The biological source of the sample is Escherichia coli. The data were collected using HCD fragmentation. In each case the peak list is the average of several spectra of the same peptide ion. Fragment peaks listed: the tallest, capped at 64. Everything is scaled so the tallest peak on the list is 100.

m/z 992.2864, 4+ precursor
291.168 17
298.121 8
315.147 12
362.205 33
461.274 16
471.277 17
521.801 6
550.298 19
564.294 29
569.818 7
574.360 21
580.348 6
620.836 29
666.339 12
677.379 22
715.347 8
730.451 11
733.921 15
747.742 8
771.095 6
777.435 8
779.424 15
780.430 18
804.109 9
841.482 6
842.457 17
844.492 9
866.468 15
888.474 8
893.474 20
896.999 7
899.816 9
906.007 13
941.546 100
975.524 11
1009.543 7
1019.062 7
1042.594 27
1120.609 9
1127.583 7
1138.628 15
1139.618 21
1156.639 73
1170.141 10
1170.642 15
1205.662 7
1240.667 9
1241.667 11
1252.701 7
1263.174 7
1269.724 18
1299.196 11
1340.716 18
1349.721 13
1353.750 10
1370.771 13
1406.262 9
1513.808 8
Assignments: 291.168 (y3), 362.205 (y4), 461.274 (y5), 574.360 (y6), 730.451 (y8), 844.492 (y9), 941.546 (y10), 471.277 (y10^2+), 1042.594 (y11), 521.801 (y11^2+), 1156.639 (y12), 1269.724 (y13), 1370.771 (y14), 1138.628 (y33^3+), 315.147 (b2), 666.339 (b5), 779.424 (b6), 893.474 (b7), 1127.583 (b9), 564.294 (b9^2+), 1240.667 (b10), 620.836 (b10^2+), 1353.750 (b11), 677.379 (b11^2+), 733.921 (b12^2+), 777.435 (b13^2+), 841.482 (b14^2+), 906.007 (b15^2+), 1120.609 (b19^2+), 1170.141 (b20^2+), 780.430 (b20^3+), 1205.662 (b21^2+), 804.109 (b21^3+), 1263.174 (b22^2+), 842.457 (b22^3+), 899.816 (b24^3+), 975.524 (b26^3+), 1139.618 (y12-NH3), 569.818 (y12-H2O^2+), 1252.701 (y13-NH3), 1241.667 (y25-H2O^2+), 298.121 (b2-NH3), 896.999 (b15-H2O^2+), 1340.716 (b24-NH3^2+), 580.348 (int PNGVLV), 1170.642 (b20^2+ iso1)
Peptide candidates:
#1 WQTHLINPHIILSKEPQGFVADATINTPNGVLVASGK: almost certain
Modifications: none | Formula: C180H285N49O52 | Theoretical neutral mass: 3965.1163 Da | Matched intensity: 87% | Bonds covered: 27 of 36 | From protein: Ribosome-associated inhibitor A (raiA, P0AD49) | Position in protein: 30-66 | Protein's organism: Escherichia coli | Residues whose order the peaks leave open: W1-Q2, T3-H4, P8-H9, P16-F19, G30-V31, S35-K37